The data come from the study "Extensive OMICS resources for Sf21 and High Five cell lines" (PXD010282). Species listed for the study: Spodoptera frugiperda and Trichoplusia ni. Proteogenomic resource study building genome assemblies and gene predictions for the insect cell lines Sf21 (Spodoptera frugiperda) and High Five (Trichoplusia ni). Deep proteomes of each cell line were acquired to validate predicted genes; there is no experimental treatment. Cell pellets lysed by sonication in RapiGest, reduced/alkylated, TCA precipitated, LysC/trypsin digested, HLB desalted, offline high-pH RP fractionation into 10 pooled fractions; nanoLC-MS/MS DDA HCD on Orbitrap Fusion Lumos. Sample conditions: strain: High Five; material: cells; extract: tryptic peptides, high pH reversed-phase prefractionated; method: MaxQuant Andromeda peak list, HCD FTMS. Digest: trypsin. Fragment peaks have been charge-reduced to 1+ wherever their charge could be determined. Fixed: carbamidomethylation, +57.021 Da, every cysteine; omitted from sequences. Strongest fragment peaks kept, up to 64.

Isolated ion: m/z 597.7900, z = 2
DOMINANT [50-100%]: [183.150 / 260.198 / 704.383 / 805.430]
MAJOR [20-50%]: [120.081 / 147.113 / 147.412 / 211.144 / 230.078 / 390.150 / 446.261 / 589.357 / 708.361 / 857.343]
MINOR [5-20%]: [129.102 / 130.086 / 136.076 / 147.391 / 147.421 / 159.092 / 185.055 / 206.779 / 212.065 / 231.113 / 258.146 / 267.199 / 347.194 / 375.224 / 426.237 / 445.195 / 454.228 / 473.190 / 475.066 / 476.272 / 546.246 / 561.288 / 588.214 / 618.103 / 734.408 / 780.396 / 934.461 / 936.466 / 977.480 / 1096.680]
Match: (-17.03)-QFMTDLTDIK [0.99]
Modifications: cyclisation to pyroglutamate on the N-terminus; Calculated mass: 1193.5638 Da; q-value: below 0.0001; Protein: Uncharacterized protein LOC113501752 (LOC113501752, A0A7E5WDI8); Protein positions: 343-352; Organism: Trichoplusia ni; Measured neutral mass: 1193.565 Da; Residues the ladder does not order: Q1-F2
Peak labels:
  147.113 y1
  260.198 y2
  375.224 y3
  476.272 y4
  589.357 y5
  704.383 y6
  805.430 y7
  936.466 y8
  390.150 b3
  129.102 y1-H2O
  130.086 y1-NH3
  473.190 b4-H2O
  588.214 b5-H2O
  231.113 a2
  445.195 internal DLTD
  120.081 F immonium